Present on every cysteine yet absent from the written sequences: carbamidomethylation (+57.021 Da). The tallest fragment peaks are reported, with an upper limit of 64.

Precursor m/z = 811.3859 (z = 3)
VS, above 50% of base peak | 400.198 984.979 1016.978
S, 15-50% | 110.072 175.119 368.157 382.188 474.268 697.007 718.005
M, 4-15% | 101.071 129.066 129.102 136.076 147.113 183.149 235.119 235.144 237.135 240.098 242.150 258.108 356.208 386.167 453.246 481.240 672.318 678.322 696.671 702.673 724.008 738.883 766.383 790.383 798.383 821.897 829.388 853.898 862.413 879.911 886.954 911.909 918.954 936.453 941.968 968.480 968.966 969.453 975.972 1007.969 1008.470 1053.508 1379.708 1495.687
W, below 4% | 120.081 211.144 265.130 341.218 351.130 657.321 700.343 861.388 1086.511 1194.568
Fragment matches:
175.119 → y1
474.268 → y4
861.388 → y14++
911.909 → y15++
1016.978 → y17++
678.322 → y17+++
724.008 → y18+++
400.198 → b3
1086.511 → y9-CH4SO
829.388 → y14-CH4SO++
879.911 → y15-CH4SO++
984.979 → y17-CH4SO++
1007.969 → y17-H2O++
382.188 → b3-H2O
235.144 → a2
110.072 → H immonium
136.076 → Y immonium
1008.470 → y17-H2O++ 13C
Plausible peptides:
#1 YVHPLTEEAIEEM[+15.9949]ERDGLER (90%)
Mods: oxidation on M13
Theoretical neutral mass: 2431.1326 Da
Error: +1.4 ppm
Cleavages seen: 6 of 19
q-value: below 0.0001
From protein: Ferrochelatase, mitochondrial (FECH, P22830)
Taxon: Homo sapiens
Precursor neutral mass: 2431.136 Da
Residues whose order the peaks leave open: Y1-V2, P4-L5, E7-D16, G17-E19

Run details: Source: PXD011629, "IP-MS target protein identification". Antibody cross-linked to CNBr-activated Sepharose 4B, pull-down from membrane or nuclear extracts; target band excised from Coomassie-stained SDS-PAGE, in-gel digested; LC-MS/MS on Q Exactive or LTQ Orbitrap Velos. Recorded for this sample: material: SDS-PAGE gel band of immunoprecipitate; treatment: immunoprecipitation with monoclonal antibody; extract: antibody pull-down, in-gel digest. Proteins were cut into peptides with trypsin. MS/MS fragmentation: HCD.